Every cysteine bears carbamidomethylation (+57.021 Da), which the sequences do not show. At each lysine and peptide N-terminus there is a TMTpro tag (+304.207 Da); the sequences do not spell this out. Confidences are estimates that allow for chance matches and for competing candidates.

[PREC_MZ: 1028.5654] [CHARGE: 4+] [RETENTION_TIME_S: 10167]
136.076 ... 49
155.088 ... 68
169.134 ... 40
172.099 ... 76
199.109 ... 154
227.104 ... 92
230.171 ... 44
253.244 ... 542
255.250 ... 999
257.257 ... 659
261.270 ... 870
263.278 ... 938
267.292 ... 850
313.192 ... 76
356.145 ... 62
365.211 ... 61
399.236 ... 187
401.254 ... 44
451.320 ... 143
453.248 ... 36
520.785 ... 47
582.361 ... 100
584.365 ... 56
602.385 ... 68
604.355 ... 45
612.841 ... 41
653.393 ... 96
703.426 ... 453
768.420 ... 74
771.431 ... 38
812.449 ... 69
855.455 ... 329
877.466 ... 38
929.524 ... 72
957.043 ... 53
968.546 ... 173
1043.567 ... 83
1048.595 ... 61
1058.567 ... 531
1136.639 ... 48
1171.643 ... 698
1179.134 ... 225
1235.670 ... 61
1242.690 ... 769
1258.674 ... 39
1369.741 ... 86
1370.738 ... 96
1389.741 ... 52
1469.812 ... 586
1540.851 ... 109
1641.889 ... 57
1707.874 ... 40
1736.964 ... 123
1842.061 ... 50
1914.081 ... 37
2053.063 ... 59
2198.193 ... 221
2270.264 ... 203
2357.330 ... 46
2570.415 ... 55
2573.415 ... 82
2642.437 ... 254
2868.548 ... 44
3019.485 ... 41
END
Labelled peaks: {"y1+ +K": 451.320, "y2+ +M": 582.361, "y3+ +A": 653.393, "y4+ +D": 768.420, "y5+ +S": 855.455, "y6+ +I": 968.546, "y12++": 957.043, "y16+": 2270.264, "y17++ +S": 1179.134, "y18++ +I": 1235.670, "y20+ +AT": 2642.437, "b3+ +PVT": 602.385, "b4+ +T": 703.426, "b6+ +PE": 929.524, "b7+ +E": 1058.567, "b8+ +I": 1171.643, "b9+ +A": 1242.690, "b10+ +Q": 1370.738, "b11+ +V": 1469.812, "b12+ +A": 1540.851, "b13+ +T": 1641.889, "b3-H2O+": 584.365, "b14-H2O+": 1736.964, "int(TP)": 199.109, "int(PE)": 227.104, "int(PEE)": 356.145}
ID: PVTTPEEIAQVATISANGDKDIGNIISDAMK
Certainty: 99%
Other possibilities: none found
Modified residues: only the fixed ones
Elemental formula: C160[13C]21H303N39[15N]6O59S
Mass error: -0.4 ppm
Bond coverage: 19 of 30
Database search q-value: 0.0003
Order not fixed by the main ion series: P1-T3, P5-E6, A16-D19, K20-I25

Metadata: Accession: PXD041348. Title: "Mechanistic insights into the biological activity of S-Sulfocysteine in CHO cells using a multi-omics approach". Taxon: Cricetulus griseus. Conditions of this sample: run type: fraction series; strain: CHO-K1 GS; material: cells; extract: tryptic peptides, high pH reversed-phase fraction; fraction: fraction 3. The protease here was trypsin. The spectra were recorded on timsTOF Pro.